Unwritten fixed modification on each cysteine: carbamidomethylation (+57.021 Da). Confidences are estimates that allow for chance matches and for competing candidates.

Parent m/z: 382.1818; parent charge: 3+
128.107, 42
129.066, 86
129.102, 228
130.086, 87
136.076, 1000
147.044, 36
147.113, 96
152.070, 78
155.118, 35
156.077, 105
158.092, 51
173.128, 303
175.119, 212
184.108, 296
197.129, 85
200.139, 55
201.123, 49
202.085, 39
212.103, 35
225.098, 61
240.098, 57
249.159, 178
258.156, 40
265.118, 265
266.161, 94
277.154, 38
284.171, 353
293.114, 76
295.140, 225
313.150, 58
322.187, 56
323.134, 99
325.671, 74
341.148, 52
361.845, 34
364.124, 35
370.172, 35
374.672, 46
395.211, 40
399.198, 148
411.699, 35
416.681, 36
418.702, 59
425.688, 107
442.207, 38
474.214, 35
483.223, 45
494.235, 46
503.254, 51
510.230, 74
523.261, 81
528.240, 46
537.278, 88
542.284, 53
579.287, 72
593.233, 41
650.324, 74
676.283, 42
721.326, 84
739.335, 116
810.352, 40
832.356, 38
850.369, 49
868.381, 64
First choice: unassigned
Neutral mass: 1143.524 Da

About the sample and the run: Sample organism: Homo sapiens. The study quantifies dehydroalanine and dehydrobutyrine modifications on human lens proteins as a function of donor age and age-related nuclear cataract. Lenses from donors of different age groups, with or without cataract, were dissected into regions and fractionated by solubility before label-free proteomics. The sample: material: lens fiber cells; extract: urea-insoluble fraction; lens region: inner nucleus. Cleavage enzyme: trypsin. Acquired on Q Exactive with HCD.